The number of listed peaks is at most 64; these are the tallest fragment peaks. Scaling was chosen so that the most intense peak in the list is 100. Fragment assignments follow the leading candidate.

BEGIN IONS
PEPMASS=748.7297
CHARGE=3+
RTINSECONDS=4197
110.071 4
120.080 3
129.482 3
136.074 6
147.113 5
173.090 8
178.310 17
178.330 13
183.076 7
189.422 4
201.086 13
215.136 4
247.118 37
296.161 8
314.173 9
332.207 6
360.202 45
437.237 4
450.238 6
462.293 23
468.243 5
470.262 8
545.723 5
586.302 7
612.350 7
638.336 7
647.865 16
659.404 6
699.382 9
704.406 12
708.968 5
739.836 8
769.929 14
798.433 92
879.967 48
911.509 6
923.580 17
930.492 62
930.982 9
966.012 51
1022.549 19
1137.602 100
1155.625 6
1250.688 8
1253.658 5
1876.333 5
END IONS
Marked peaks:
- y8, 923.580
- y8++, 462.293
- y11++, 612.350
- y12++, 647.865
- y13++, 704.406
- y14++, 769.929
- y15++, 798.433
- y16++, 879.967
- y17++, 930.492
- y18++, 966.012
- y19++, 1022.549
- b2, 201.086
- b3, 314.173
- b2-H2O, 183.076
- b3-H2O, 296.161
- b5-H2O, 468.243
- a2, 173.090
- immonium Y, 136.074
Call: EALATYGMLAGQDPTIAPLRR (confident, 99%)
Mods: none; Molecular formula: C98H162N28O30S; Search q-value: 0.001; Termini: one end was not made by the enzyme

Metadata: The study covers Yarrowia lipolytica and Rhodotorula toruloides. Sample conditions: strain: IFO0880; material: cells; method: label-free data-dependent acquisition, Orbitrap Fusion Lumos. Cleaved with trypsin. Fragmentation mode: HCD.